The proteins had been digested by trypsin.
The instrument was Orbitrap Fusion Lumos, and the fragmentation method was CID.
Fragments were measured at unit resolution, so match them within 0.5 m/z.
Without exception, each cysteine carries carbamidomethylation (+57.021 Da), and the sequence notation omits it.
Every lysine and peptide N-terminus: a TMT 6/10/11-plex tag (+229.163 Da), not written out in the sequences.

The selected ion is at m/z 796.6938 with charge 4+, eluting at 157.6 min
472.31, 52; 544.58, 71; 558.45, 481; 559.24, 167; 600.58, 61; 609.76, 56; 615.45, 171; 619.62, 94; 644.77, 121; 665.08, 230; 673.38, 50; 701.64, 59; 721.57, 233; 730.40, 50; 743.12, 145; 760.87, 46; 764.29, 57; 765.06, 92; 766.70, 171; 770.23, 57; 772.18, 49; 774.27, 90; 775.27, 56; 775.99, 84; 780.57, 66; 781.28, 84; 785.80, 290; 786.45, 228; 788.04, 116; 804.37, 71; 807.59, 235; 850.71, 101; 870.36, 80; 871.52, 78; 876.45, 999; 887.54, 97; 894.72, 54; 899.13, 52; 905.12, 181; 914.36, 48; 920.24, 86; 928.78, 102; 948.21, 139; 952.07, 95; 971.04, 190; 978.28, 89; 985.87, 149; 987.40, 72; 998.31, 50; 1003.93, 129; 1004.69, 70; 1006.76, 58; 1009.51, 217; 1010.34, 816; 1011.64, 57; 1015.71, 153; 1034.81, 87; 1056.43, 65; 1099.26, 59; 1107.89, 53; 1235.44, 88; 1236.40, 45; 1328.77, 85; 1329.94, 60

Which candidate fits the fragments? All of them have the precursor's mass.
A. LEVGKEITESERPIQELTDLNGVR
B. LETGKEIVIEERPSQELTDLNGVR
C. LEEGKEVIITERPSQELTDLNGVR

Choice B, LETGKEIVIEERPSQELTDLNGVR. The matched b and y ions number 19 for A, 28 for B and 24 for C.

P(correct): 98%
Explained peaks:
y5+: 558.45
y6+ +D: 673.38
y7+ +T: 774.27
y8+ +L: 887.54
y13++: 743.12
y14++ +E: 807.59
y17++ +VIE: 978.28
y18++ +I: 1034.81
y19++ +E: 1099.26
y22+++ +TGK: 905.12
y23+++ +E: 948.21
b2+ +LE: 472.31
b7++: 615.45
b9++ +VI: 721.57
b11++ +EE: 850.71
b16+++: 766.70
b19+++ +LTD: 876.45
b21+++ +LN: 952.07
b22+++ +G: 971.04
b14-H2O++: 1011.64
y16+++ or b12+++: 619.62
y12++ or b8++: 665.08
b12++ or y16++: 928.78
y12+ or b8+: 1328.77
y7+ 13C: 775.27